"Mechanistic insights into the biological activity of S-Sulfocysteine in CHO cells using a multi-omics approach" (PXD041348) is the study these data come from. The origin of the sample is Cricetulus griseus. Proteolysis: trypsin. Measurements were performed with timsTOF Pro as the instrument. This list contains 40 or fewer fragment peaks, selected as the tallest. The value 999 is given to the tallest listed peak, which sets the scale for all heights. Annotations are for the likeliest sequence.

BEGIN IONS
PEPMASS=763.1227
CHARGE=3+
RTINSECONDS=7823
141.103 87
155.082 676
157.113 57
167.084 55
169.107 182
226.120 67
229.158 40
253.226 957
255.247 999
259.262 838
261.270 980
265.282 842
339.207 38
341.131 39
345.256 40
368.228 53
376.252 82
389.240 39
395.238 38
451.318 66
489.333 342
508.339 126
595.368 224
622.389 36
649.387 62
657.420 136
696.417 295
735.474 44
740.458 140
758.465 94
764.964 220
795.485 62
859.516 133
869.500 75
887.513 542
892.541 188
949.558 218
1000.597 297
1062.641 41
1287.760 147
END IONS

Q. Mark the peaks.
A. y1 at 451.318, y2 at 508.339, y3 at 595.368, y4 at 696.417, y5 at 795.485, y6 at 892.541, y7 at 949.558, y8 at 1062.641, y11 at 1287.760, b1 at 376.252, b2 at 489.333, b4 at 657.420, b5 at 758.465, b6 at 887.513, b7 at 1000.597, y5-H2O++ at 389.240, b5-H2O at 740.458, b6-H2O at 869.500, a6 at 859.516

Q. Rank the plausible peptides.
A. (+304.21)-ALPATEIPGALGPVTSGK(+304.21) (99%)